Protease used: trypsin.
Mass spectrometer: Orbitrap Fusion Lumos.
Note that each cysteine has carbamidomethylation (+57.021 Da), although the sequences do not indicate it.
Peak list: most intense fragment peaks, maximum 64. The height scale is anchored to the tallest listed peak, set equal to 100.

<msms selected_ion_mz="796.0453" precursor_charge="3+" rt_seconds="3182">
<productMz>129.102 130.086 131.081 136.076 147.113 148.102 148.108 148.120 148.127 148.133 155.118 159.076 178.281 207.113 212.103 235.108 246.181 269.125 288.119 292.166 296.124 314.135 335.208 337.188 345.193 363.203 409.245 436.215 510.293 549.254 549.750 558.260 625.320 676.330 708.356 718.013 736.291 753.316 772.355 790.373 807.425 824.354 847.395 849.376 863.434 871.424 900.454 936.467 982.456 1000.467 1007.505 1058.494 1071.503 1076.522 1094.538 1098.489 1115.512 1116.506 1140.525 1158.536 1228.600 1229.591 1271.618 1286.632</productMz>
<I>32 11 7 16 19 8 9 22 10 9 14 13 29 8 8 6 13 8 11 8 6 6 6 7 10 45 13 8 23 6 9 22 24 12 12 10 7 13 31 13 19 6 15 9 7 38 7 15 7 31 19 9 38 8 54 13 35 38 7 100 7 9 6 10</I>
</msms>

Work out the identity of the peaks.
147.113 = y1 +K, 246.181 = y2 +V, 409.245 = y3 +Y, 510.293 = y4 +T, 625.320 = y5 +D, 772.355 = y6 +M(+15.99), 871.424 = y7 +V, 436.215 = y7^2+, 1000.467 = y8 +E, 1071.503 = y9 +A, 1158.536 = y10 +S, 1271.618 = y11 +I, 292.166 = b2 +KY, 363.203 = b3 +A, 676.330 = b6 +PSE, 790.373 = b7 +N, 847.395 = b8 +G, 1058.494 = b10 +PN, 1115.512 = b11 +G, 558.260 = b11^2+, 1228.600 = b12 +I, 129.102 = y1-H2O, 130.086 = y1-NH3, 708.356 = y6-CH4SO, 807.425 = y7-CH4SO, 936.467 = y8-CH4SO, 982.456 = y8-H2O, 1007.505 = y9-CH4SO, 1094.538 = y10-CH4SO, 1140.525 = y10-H2O, 345.193 = b3-H2O, 1098.489 = b11-NH3, 549.254 = b11-H2O^2+, 549.750 = b11-NH3^2+, 335.208 = a3, 131.081 = int(SA-CO), 159.076 = int(SA), 207.113 = int(YA-CO), 212.103 = int(PN), 235.108 = int(YA), 269.125 = int(NGP), 288.119 = int(SAE), 296.124 = int(PSE-H2O), 314.135 = int(PSE), 136.076 = imm Y, 1116.506 = b11 M+1

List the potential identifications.
KYAPSENGPNGISAEVM(+15.99)DTYVK
How sure: high

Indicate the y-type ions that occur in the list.
y1, y2, y3, y4, y5, y6, y7, y8, y9, y10 and y11.

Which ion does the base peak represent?
For m/z 1158.536, the assignment is y10: the last 10 residues (SAEVMDTYVK), charge 1+.